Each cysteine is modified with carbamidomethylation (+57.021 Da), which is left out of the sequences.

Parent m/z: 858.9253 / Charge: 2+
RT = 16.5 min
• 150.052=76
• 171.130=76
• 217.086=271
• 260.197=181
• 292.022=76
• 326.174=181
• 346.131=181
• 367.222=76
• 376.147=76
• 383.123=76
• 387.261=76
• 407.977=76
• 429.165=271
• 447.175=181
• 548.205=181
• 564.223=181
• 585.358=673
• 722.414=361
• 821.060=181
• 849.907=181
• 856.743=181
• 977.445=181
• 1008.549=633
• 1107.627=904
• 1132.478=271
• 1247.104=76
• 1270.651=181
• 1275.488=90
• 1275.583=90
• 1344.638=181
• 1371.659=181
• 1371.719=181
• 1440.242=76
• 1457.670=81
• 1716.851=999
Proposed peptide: SEETYVNTAHPDLLK, almost certain, 99%
PTMs: none | Monoisotopic mass: 1715.8366 Da | Neutral mass: 1715.836 Da | Order taken from the database: S1-E3, N7-A9, P11-L13, L14-K15
Identified fragments:
ion	m/z
y2	260.197
int. PDL	326.174
b3	346.131
b4-H2O	429.165
b4	447.175
y5	585.358
y6	722.414
precursor-H2O(2+)	849.907
y9	1008.549
y10	1107.627
b10	1132.478
y12	1371.719
b13	1457.670
precursor	1716.851

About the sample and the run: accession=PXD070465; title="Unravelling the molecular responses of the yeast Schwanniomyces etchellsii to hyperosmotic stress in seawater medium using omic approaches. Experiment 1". Sample conditions: organism: Schwanniomyces etchellsii; strain: CECT 11406; material: yeast cells. Digestion protease: trypsin. Mass spectrometer: TripleTOF 6600+.